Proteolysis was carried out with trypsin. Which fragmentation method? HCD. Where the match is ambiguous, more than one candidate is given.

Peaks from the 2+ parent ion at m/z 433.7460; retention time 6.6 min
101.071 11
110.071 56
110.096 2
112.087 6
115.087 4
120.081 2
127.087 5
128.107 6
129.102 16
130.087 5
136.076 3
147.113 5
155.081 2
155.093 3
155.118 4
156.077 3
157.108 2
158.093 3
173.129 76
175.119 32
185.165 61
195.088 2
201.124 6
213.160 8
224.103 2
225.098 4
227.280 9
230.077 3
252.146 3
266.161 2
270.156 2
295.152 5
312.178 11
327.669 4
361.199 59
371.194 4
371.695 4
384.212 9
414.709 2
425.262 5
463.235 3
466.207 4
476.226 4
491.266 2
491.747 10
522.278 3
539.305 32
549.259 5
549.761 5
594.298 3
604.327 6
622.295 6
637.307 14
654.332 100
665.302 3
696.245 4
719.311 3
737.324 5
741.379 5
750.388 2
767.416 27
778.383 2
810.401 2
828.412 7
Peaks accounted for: [(110.071, "imm. H"), (112.087, "imm. R-NH3"), (157.108, "y1-H2O"), (158.093, "y1-NH3"), (175.119, "y1"), (185.165, "a2"), (213.160, "b2"), (230.077, "int DN"), (270.156, "y4++"), (295.152, "y2-NH3"), (312.178, "y2"), (327.669, "y5++"), (384.212, "y6++"), (425.262, "y3"), (522.278, "y4-NH3"), (539.305, "y4"), (637.307, "y5-NH3"), (654.332, "y5"), (750.388, "y6-NH3"), (767.416, "y6")]
Best match: VIDNIHR, firm
Modifications: none; Calculated mass: 865.4770 Da; Observed mass: 865.477 Da; Order not fixed by the main ion series: none